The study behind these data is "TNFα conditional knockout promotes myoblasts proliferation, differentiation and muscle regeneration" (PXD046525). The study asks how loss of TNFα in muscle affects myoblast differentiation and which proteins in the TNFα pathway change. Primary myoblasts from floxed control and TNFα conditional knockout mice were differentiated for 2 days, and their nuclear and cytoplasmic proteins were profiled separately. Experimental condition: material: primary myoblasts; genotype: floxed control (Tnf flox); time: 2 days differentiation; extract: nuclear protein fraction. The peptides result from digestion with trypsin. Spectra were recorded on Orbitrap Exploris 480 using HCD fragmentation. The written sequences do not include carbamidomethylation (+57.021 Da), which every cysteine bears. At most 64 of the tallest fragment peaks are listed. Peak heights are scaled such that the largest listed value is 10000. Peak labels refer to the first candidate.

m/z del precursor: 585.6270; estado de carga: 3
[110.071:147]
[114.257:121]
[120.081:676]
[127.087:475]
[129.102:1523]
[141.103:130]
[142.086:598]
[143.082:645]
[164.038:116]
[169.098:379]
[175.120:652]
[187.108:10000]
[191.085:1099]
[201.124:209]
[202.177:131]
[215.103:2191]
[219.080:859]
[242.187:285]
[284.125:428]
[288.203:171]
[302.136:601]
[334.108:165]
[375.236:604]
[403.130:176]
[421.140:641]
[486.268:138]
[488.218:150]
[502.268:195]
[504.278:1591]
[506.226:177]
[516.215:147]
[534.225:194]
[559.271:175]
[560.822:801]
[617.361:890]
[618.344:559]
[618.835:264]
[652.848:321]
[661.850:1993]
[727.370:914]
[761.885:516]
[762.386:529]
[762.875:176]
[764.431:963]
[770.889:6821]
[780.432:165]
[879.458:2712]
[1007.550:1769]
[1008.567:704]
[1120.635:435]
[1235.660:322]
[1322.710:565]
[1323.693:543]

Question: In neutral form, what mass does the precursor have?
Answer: The neutral mass is 1753.859 Da, from (m/z − 1.00728) × 3.

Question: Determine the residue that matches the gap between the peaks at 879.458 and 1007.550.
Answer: gap=128.092; residue=lysine (K); residue mass=128.095

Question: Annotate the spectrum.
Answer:
175.120: y1 +R
288.203: y2 +I
375.236: y3 +S
504.278: y4 +E
617.361: y5 +L
764.431: y6 +F
879.458: y7 +D
1007.550: y8 +K
1120.635: y9 +L
560.822: y9^2
1235.660: y10 +D
618.344: y10^2
1322.710: y11 +S
661.850: y11^2
727.370: y12^2 +M
770.889: y13^2 +S
215.103: b2 +DV
302.136: b3 +S
486.268: y4-H2O
652.848: y11-H2O^2
761.885: y13-H2O^2
284.125: b3-H2O
187.108: a2
191.085: int(SM-CO)
201.124: int(SI)
219.080: int(SM)
242.187: int(LK)
334.108: int(MSD)
421.140: int(SMSD)
120.081: immonium F
762.386: y13-H2O^2 isotope

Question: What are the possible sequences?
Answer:
1) DVSMSDLKDFLESIR: 99%